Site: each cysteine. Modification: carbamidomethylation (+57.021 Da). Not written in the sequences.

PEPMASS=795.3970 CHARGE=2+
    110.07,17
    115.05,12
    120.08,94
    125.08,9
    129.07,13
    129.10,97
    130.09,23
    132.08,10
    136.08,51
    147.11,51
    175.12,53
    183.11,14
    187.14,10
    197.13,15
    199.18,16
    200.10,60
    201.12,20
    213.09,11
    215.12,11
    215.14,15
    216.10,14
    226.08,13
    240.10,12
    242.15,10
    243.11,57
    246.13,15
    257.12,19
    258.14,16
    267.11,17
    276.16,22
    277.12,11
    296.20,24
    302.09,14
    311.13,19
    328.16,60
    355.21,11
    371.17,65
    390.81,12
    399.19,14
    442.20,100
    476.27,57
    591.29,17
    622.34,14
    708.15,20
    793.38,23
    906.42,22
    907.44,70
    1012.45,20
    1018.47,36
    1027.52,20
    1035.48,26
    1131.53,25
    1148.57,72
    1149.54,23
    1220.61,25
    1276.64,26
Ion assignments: 147.11 -> y1; 276.16 -> y2; 476.27 -> y4; 591.29 -> y5; 907.44 -> y8; 1035.48 -> y9; 1148.57 -> y10; 115.05 -> b1; 243.11 -> b2; 371.17 -> b3; 442.20 -> b4; 129.10 -> y1-18; 130.09 -> y1-17; 258.14 -> y2-18; 1018.47 -> y9-17; 226.08 -> b2-17; 215.12 -> a2; 328.16 -> internal QQA
Peptide: [Carbamyl]-AQQALQNTTDSIEK 0.85; alternatively other 0.15
Elemental formula: C64H108N20O27 | Theoretical neutral mass: 1588.7693 Da | Mass error: +6.4 ppm | Share of listed intensity explained: 50% | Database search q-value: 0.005 | Protein: Calcyphosin-like protein (409367, A0A7M7R3B3) | Organism: Apis mellifera

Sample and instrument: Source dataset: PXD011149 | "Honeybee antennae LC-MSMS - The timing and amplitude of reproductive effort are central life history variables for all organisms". This sample is of Apis mellifera origin. Protease: trypsin. Run on Q Exactive.